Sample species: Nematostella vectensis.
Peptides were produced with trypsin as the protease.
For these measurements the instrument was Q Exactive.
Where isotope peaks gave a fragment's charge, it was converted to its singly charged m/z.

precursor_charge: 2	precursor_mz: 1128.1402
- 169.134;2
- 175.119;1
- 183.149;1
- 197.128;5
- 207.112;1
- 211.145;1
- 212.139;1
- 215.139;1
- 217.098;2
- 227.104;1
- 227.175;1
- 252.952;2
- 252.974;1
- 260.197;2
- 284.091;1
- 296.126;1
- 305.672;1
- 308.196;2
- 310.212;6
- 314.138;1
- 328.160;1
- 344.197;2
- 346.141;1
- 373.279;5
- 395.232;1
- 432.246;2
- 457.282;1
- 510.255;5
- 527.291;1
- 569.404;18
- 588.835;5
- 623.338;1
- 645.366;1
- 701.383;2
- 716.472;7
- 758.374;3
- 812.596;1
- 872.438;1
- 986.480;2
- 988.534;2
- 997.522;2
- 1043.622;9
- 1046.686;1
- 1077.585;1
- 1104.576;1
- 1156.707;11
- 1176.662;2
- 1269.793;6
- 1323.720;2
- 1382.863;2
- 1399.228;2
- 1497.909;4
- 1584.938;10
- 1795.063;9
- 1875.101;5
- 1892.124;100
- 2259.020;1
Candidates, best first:
1) FSEPPLSDLLLNNVFPVLIK: 99%
Molecular formula: C108H171N23O29
Monoisotopic mass: 2254.2613 Da
Mass error: +2.0 ppm
Explained intensity: 85%
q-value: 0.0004
Protein: Importin 9 (NEMVEDRAFT_v1g106835, A7S6X2)
Residues: 585-604
Organism: Nematostella vectensis
Observed mass: 2254.266 Da
Residues the ladder does not order: F1-E3, P5-L6, N12-V14, P16-V17, I19-K20
Peaks accounted for:
- 169.134;2 "int PV-CO"
- 175.119;1 "unknown"
- 183.149;1 "int PL-CO"
- 197.128;5 "int PV"
- 207.112;1 "a2"
- 211.145;1 "int PL"
- 212.139;1 "unknown"
- 215.139;1 "unknown"
- 217.098;2 "b2-H2O"
- 227.104;1 "int EP"
- 227.175;1 "int LL"
- 252.952;2 "unknown"
- 252.974;1 "unknown"
- 260.197;2 "y2"
- 284.091;1 "unknown"
- 296.126;1 "unknown"
- 305.672;1 "unknown"
- 308.196;2 "int PPL"
- 310.212;6 "int PVL"
- 314.138;1 "unknown"
- 328.160;1 "int NNV"
- 344.197;2 "int VFP"
- 346.141;1 "b3-H2O"
- 373.279;5 "y3"
- 395.232;1 "unknown"
- 432.246;2 "unknown"
- 457.282;1 "int FPVL"
- 510.255;5 "int PPLSD"
- 527.291;1 "unknown"
- 569.404;18 "y5"
- 588.835;5 "unknown"
- 623.338;1 "int PPLSDL"
- 645.366;1 "unknown"
- 701.383;2 "unknown"
- 716.472;7 "y6"
- 758.374;3 "b7"
- 812.596;1 "unknown"
- 872.438;1 "unknown"
- 986.480;2 "b9"
- 988.534;2 "unknown"
- 997.522;2 "unknown"
- 1043.622;9 "y9"
- 1046.686;1 "unknown"
- 1077.585;1 "unknown"
- 1104.576;1 "unknown"
- 1156.707;11 "y10"
- 1176.662;2 "unknown"
- 1269.793;6 "y11"
- 1323.720;2 "unknown"
- 1382.863;2 "y12"
- 1399.228;2 "unknown"
- 1497.909;4 "y13"
- 1584.938;10 "y14"
- 1795.063;9 "y16"
- 1875.101;5 "y17-NH3"
- 1892.124;100 "y17"
- 2259.020;1 "unknown"